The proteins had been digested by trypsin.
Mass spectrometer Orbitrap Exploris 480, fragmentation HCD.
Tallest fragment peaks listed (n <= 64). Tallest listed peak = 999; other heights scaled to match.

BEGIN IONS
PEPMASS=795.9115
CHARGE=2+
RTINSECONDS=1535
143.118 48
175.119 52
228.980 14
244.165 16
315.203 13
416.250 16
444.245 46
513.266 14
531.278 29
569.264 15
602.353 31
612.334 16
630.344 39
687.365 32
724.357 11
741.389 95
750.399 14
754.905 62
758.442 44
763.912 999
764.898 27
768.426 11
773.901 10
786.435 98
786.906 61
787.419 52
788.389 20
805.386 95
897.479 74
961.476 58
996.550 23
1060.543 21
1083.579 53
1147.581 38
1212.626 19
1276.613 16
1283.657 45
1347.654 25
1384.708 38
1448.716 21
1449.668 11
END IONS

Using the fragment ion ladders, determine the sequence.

The precursor ion at m/z 795.9115 carries charge 2+, so its neutral mass is 1589.808 Da.

y series, C-terminal residue first, counted from water plus a proton (19.018):
y1 175.119: +156.101 = R
y(n) 805.386: +630.267 = a gap that this step does not resolve
y(n) 961.476: +156.090 = a gap that may be R, or G + V (this step gives no order)
y(n) 1060.543: +99.067 = V
y(n) 1147.581: +87.038 = S
y(n) 1276.613: +129.032 = E
y(n) 1347.654: +71.041 = A
y(n) 1448.716: +101.062 = T
Mass difference, last y ion to MH+: 142.10 = K(+14.02)

b ladder (N-terminus first), start = proton (1.007):
b(n) 244.165: +243.158 = a gap that this step does not resolve
b(n) 315.203: +71.038 = A
b(n) 444.245: +129.042 = E
b(n) 531.278: +87.033 = S
b(n) 630.344: +99.066 = V
b(n) 687.365: +57.021 = G
b(n) 786.435: +99.070 = V

Result: K(me)TAESVGV[gap 630.267]R, incomplete where a mass is shown.

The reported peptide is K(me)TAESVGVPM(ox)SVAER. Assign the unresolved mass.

Gap 630.267 -> PM(ox)SVAE (630.268)
Whole peptide: calculated 1589.808 Da, measured 1589.808.

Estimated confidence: high, 90%
Marked peaks:
175.119 y1
244.165 b2
315.203 b3
416.250 a4
444.245 b4
513.266 b5-H2O
531.278 b5
602.353 a6
612.334 b6-H2O
630.344 b6
687.365 b7
741.389 y7-CH4SO
758.442 a8
763.912 precursor-CH4SO++
768.426 b8-H2O
786.435 b8
786.906 precursor-H2O++
805.386 y7
897.479 y9-CH4SO
961.476 y9
996.550 y10-CH4SO
1060.543 y10
1083.579 y11-CH4SO
1147.581 y11
1212.626 y12-CH4SO
1276.613 y12
1283.657 y13-CH4SO
1347.654 y13
1384.708 y14-CH4SO
1448.716 y14